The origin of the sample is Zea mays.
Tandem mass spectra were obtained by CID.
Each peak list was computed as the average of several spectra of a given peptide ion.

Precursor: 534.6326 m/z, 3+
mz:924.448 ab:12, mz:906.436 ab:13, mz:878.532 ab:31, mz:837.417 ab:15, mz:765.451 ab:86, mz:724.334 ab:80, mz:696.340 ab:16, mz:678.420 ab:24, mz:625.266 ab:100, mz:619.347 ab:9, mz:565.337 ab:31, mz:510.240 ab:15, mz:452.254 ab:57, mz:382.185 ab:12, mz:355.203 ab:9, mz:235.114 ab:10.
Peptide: HLMQDVLSLLPHAK (confident)
Mods: none; Explained intensity: 98%
Ion assignments: 235.11 internal PH, 355.20 y3, 382.19 b3, 452.25 y4, 510.24 b4, 565.34 y5, 625.27 b5, 678.42 y6, 696.34 a6, 724.33 b6, 765.45 y7, 837.42 b7, 878.53 y8, 906.44 b8-H2O, 924.45 b8